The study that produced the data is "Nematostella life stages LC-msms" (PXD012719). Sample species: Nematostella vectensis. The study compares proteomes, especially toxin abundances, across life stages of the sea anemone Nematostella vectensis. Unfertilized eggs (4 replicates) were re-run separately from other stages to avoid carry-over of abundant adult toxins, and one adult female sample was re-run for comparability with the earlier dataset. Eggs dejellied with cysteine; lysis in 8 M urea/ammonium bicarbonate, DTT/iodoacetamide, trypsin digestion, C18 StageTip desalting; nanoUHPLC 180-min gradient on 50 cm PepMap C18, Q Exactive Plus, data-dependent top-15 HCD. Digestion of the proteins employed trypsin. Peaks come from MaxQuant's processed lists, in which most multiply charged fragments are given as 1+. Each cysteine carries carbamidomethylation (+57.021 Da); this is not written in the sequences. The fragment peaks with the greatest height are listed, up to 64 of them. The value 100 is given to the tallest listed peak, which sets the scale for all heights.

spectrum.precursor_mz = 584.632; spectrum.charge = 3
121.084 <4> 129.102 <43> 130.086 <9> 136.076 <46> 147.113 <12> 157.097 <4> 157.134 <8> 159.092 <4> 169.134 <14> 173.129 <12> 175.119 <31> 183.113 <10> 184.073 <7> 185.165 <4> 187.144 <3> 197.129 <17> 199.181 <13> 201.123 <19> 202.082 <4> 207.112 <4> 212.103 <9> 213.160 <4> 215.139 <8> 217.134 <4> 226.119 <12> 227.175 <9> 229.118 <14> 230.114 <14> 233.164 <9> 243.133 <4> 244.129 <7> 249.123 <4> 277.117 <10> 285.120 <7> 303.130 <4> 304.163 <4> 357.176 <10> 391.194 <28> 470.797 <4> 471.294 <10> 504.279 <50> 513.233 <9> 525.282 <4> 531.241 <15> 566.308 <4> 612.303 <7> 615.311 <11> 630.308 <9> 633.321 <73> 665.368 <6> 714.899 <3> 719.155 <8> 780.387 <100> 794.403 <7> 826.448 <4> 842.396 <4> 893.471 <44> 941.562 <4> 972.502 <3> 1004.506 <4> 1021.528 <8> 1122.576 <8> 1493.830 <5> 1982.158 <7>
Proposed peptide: LDSNTVTQLFELSER - 0.99
Theoretical neutral mass: 1750.8737 Da; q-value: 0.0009; Species: Nematostella vectensis; Precursor neutral mass: 1750.874 Da; Cleavage: one end was not made by the enzyme; Residues the ladder does not order: L1-D2, S3-T5
Ion assignments:
121.084 <4>[?] 129.102 <43>[?] 130.086 <9>[?] 136.076 <46>[?] 147.113 <12>[?] 157.097 <4>[?] 157.134 <8>[?] 159.092 <4>[?] 169.134 <14>[?] 173.129 <12>[?] 175.119 <31>[y1] 183.113 <10>[?] 184.073 <7>[int. SN-H2O] 185.165 <4>[?] 187.144 <3>[?] 197.129 <17>[?] 199.181 <13>[?] 201.123 <19>[a2] 202.082 <4>[int. SN] 207.112 <4>[?] 212.103 <9>[int. TQ-H2O] 213.160 <4>[?] 215.139 <8>[int. EL-CO] 217.134 <4>[?] 226.119 <12>[?] 227.175 <9>[?] 229.118 <14>[b2] 230.114 <14>[int. TQ] 233.164 <9>[?] 243.133 <4>[int. EL] 244.129 <7>[y4-NH3++] 249.123 <4>[int. FE-CO] 277.117 <10>[int. FE] 285.120 <7>[int. SNT-H2O] 303.130 <4>[int. SNT] 304.163 <4>[y2] 357.176 <10>[?] 391.194 <28>[y3] 470.797 <4>[?] 471.294 <10>[?] 504.279 <50>[y4] 513.233 <9>[b5-H2O] 525.282 <4>[?] 531.241 <15>[b5] 566.308 <4>[?] 612.303 <7>[b6-H2O] 615.311 <11>[y5-H2O] 630.308 <9>[b6] 633.321 <73>[y5] 665.368 <6>[?] 714.899 <3>[?] 719.155 <8>[?] 780.387 <100>[y6] 794.403 <7>[?] 826.448 <4>[?] 842.396 <4>[b8-NH3] 893.471 <44>[y7] 941.562 <4>[?] 972.502 <3>[b9] 1004.506 <4>[y8-NH3] 1021.528 <8>[y8] 1122.576 <8>[y9] 1493.830 <5>[?] 1982.158 <7>[?]